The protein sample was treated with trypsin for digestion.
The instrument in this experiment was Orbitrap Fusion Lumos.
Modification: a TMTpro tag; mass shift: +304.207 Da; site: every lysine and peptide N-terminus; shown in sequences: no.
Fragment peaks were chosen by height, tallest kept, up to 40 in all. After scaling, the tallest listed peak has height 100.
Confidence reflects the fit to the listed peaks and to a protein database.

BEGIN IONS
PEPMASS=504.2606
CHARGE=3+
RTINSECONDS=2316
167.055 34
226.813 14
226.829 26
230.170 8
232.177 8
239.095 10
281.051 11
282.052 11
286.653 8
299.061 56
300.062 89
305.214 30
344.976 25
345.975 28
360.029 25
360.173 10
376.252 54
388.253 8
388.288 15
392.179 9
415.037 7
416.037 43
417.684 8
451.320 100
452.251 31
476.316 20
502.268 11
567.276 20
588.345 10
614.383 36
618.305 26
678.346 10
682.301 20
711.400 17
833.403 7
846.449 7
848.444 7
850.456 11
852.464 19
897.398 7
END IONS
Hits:
* M(ox)DDTNYK, probability 0.99
Mods: oxidation on M1; Chemical formula: C52[13C]14H105N11[15N]4O22S; Theoretical neutral mass: 1509.7630 Da; Precursor error: -2.0 ppm; Bond coverage: 5 of 6; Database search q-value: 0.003; Protein match: LPS biosynthesis protein WbpG (wbpG, Q6MME4); Taxon: Bdellovibrio bacteriovorus; Peptide ends: one end was not made by the enzyme
What each peak is: 305.214 is whole tag | 451.320 is y1 | 452.251 is b1 | 567.276 is b2 | 614.383 is y2 | 618.305 is b3-CH4SO | 682.301 is b3 | 711.400 is y3-NH3 | 897.398 is b5